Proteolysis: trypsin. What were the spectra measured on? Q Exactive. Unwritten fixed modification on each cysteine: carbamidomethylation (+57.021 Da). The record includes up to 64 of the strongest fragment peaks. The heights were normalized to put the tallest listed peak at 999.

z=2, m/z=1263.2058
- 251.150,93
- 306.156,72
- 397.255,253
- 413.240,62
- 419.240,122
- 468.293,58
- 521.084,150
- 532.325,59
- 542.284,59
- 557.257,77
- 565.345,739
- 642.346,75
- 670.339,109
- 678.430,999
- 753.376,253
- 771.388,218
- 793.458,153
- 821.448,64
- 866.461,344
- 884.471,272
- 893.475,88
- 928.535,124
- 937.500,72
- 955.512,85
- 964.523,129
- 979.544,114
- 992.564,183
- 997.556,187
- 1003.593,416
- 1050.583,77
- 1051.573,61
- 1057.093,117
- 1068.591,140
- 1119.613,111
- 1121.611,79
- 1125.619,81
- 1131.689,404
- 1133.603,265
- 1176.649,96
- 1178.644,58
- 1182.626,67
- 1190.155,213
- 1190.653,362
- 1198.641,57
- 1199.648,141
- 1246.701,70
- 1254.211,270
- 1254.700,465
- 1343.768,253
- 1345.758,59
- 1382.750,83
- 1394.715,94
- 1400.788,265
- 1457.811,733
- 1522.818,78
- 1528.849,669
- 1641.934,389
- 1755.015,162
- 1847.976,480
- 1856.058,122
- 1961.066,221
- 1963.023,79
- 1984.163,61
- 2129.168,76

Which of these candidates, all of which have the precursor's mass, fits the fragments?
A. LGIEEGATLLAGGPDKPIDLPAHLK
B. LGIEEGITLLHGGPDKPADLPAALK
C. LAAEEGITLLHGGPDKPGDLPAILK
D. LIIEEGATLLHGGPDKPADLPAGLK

A.

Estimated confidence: secure
Fragment matches: internal HL = 251.15 | internal PAH = 306.16 | y3 = 397.26 | b4 = 413.24 | internal LPAH = 419.24 | y4 = 468.29 | b5 = 542.28 | y5 = 565.35 | a7 = 642.35 | b7 = 670.34 | y6 = 678.43 | b8-18 = 753.38 | b8 = 771.39 | y7 = 793.46 | b9-18 = 866.46 | b9 = 884.47 | y18(2+) = 928.54 | b10-18 = 979.54 | y20(2+) = 992.56 | b10 = 997.56 | y9 = 1003.59 | b11-18 = 1050.58 | b11-18 M+1 = 1051.57 | y21(2+) = 1057.09 | b11 = 1068.59 | y22(2+) = 1121.61 | b12 = 1125.62 | y10 = 1131.69 | b23(2+) = 1133.60 | b13 = 1182.63 | b24(2+) = 1190.16 | b24(2+) M+1 = 1190.65 | precursor-17(2+) = 1254.70 | y12 = 1343.77 | b15 = 1394.72 | y13 = 1400.79 | y14 = 1457.81 | b16 = 1522.82 | y15 = 1528.85 | y16 = 1641.93 | y17 = 1755.02 | b19 = 1847.98 | y18 = 1856.06 | b20 = 1961.07